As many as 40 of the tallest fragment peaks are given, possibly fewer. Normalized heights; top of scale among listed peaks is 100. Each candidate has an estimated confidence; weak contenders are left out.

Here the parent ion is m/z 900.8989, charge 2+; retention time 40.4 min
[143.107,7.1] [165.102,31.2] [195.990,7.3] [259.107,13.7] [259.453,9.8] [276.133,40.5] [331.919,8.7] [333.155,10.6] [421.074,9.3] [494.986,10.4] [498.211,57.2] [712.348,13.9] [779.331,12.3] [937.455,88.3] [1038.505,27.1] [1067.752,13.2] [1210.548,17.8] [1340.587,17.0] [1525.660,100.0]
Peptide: FQGEEGDTPQTIYC(cam)R
Match probability: 0.99
Alternatives: -
PTMs: carbamidomethylation on C14 | Elemental formula: C76H113N21O28S | Theoretical neutral mass: 1799.7785 Da | Matched intensity: 75% | Bond coverage: 7 of 14 | Protein match: Aminopeptidase (GSPATT00019968001, A0DTA8) | Location: 293-307 | Protein's organism: Paramecium tetraurelia | Residues whose order the peaks leave open: F1-Q2, G6-D7, P9-Q10, T11-I12, Y13-R15
Assigned peaks: {"b2-NH3": 259.107, "b2": 276.133, "b3": 333.155, "y3": 498.211, "y5": 712.348, "y7": 937.455, "y8": 1038.505, "y10": 1210.548, "y13": 1525.660}

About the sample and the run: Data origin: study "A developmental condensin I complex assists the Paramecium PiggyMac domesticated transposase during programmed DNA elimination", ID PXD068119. The sample comes from Paramecium tetraurelia. Protease for the digest: trypsin. Acquisition instrument: timsTOF Pro 2.